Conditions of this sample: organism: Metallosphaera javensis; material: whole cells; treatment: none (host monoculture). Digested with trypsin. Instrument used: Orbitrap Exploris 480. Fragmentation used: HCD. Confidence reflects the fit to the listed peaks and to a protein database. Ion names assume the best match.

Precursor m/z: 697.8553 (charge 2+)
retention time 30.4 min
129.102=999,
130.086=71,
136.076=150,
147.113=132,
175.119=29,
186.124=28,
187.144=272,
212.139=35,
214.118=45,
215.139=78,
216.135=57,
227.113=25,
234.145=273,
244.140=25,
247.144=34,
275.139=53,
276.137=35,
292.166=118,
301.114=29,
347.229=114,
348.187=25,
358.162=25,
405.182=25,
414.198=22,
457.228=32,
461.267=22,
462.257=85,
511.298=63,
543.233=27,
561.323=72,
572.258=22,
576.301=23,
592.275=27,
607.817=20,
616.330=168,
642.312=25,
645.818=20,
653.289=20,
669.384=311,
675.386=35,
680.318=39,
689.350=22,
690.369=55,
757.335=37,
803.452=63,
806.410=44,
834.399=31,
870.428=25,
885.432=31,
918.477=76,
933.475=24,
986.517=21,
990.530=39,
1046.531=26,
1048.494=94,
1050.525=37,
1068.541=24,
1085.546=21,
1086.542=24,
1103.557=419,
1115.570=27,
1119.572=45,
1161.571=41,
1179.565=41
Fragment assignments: 147.113 [y1] | 234.145 [y2] | 347.229 [y3] | 462.257 [y4] | 561.323 [y5] | 690.369 [y6] | 803.452 [y7] | 918.477 [y8] | 1046.531 [y9] | 1103.557 [y10] | 616.330 [y11²⁺] | 292.166 [b2] | 592.275 [b5] | 834.399 [b7] | 933.475 [b8] | 1048.494 [b9] | 1161.571 [b10] | 129.102 [y1-H2O] | 130.086 [y1-NH3] | 216.135 [y2-H2O] | 1085.546 [y10-H2O] | 607.817 [y11-NH3²⁺] | 275.139 [b2-NH3] | 689.350 [parent-NH3²⁺] | 186.124 [int(KG)] | 301.114 [int(GQD)] | 358.162 [int(DLE)] | 414.198 [int(GQDL)] | 457.228 [int(DLEV)] | 136.076 [immonium Y] | 1086.542 [y10-H2O+i]
Proposed peptide: YKGQDLEVDISK - 0.90
Elemental formula: C61H99N15O22 | Mass error: -9.2 ppm | Share of listed intensity explained: 68% | Stretches of unproven order: none